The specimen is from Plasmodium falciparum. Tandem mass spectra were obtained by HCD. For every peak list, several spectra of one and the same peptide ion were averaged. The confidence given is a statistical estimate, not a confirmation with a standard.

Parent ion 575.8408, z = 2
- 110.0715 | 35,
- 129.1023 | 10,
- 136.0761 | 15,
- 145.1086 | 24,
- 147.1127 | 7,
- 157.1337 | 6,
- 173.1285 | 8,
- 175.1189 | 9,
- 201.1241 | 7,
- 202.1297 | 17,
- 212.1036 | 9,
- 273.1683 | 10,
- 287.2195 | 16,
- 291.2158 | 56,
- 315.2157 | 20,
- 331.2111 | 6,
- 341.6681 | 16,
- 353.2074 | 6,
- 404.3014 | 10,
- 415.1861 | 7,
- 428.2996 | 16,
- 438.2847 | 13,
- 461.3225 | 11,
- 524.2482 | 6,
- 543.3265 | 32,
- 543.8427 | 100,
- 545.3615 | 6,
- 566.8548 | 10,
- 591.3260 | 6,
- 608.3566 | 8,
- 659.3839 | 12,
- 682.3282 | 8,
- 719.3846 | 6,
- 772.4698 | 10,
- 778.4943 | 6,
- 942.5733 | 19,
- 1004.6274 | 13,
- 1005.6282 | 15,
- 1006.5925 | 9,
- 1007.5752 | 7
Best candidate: [iTRAQ4plex]-GILDM[Oxidation]GIK[iTRAQ4plex]
Match confidence: confident, 99%
Elemental formula: C45[13C]6H91N11[15N]2O14S
Theoretical neutral mass: 1149.6671 Da
Bonds covered: 7 of 7
Species: Plasmodium falciparum
Interpreted peaks: 145.1086 is tag ion; 202.1297 is b1; 287.2195 is a2; 291.2158 is y1; 315.2157 is b2; 404.3014 is y2; 428.2996 is b3; 461.3225 is y3; 543.3265 is b4; 543.8427 is precursor-CH4SO++; 591.3260 is y4-NH3; 608.3566 is y4; 659.3839 is y5-CH4SO; 772.4698 is y6-CH4SO